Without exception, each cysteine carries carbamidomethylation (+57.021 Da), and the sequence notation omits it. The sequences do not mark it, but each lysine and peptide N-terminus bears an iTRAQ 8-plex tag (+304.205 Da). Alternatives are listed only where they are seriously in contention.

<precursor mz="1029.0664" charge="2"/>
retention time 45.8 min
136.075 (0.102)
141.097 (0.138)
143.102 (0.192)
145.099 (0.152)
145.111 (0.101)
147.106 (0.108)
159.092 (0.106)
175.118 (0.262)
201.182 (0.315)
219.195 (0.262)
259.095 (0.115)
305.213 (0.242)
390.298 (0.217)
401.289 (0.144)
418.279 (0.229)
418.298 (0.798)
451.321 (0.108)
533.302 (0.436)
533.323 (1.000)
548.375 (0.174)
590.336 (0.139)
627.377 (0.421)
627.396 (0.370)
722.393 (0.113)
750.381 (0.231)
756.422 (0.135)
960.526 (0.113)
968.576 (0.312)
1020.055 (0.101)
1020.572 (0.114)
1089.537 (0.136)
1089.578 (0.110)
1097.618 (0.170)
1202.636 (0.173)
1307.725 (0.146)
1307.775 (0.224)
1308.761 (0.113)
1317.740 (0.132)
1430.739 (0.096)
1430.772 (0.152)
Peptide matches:
* IN[+0.9840]GCPIELVEPEILR [0.99]
Mods: deamidation on N2
Theoretical neutral mass: 2056.1181 Da
Error: +0.1 ppm
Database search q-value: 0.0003
What each peak is:
136.075 (0.102) (unknown)
141.097 (0.138) (unknown)
143.102 (0.192) (unknown)
145.099 (0.152) (unknown)
145.111 (0.101) (unknown)
147.106 (0.108) (unknown)
159.092 (0.106) (unknown)
175.118 (0.262) (y1)
201.182 (0.315) (unknown)
219.195 (0.262) (unknown)
259.095 (0.115) (unknown)
305.213 (0.242) (whole tag)
390.298 (0.217) (a1)
401.289 (0.144) (y3)
418.279 (0.229) (unknown)
418.298 (0.798) (b1)
451.321 (0.108) (unknown)
533.302 (0.436) (unknown)
533.323 (1.000) (b2)
548.375 (0.174) (unknown)
590.336 (0.139) (b3)
627.377 (0.421) (y5)
627.396 (0.370) (unknown)
722.393 (0.113) (unknown)
750.381 (0.231) (b4)
756.422 (0.135) (y6)
960.526 (0.113) (b6)
968.576 (0.312) (y8)
1020.055 (0.101) (parent-H2O++)
1020.572 (0.114) (parent-NH3++)
1089.537 (0.136) (b7)
1089.578 (0.110) (unknown)
1097.618 (0.170) (y9)
1202.636 (0.173) (b8)
1307.725 (0.146) (unknown)
1307.775 (0.224) (y11)
1308.761 (0.113) (unknown)
1317.740 (0.132) (unknown)
1430.739 (0.096) (b10)
1430.772 (0.152) (unknown)

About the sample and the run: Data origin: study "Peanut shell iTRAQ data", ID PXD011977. Origin (species): Arachis hypogaea. Sample conditions: run type: fraction series; material: shell; extract: high-pH reversed-phase peptide fraction; itraq channels: mixed treatment conditions. Digested with trypsin. Instrument of acquisition: TripleTOF 5600.